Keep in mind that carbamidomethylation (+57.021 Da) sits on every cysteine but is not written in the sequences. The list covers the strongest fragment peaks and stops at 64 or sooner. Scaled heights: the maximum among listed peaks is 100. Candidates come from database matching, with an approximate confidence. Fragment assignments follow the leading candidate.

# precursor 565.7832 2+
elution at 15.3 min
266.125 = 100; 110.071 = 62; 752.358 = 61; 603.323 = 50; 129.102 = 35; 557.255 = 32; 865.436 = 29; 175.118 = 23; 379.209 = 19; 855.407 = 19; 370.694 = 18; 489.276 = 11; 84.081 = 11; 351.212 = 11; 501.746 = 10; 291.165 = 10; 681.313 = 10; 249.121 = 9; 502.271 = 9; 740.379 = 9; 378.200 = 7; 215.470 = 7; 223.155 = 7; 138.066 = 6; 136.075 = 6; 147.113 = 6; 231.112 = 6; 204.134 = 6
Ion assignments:
mz,ion
147.11,y1 +K
204.13,y2 +G
291.17,y3 +S
378.20,y4 +S
681.31,y6 +W(ox)T
752.36,y7 +A
865.44,y8 +I
501.75,y9^2 +H
266.13,b3 +AGH
379.21,b4 +I
129.10,y1-18
351.21,a4
84.08,immonium K-17
110.07,immonium H
Top candidate: AGHIAW(ox)TSSGK
Reliability: likely
Neutral mass: 1129.552 Da

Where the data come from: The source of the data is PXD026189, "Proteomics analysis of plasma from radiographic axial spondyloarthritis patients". The specimen is from Homo sapiens. Recorded for this sample: material: depleted plasma; time: baseline; treatment: none (pre-treatment); clinical group: axial spondyloarthritis, non-responder. The protease here was trypsin. These spectra were measured on Q Exactive HF.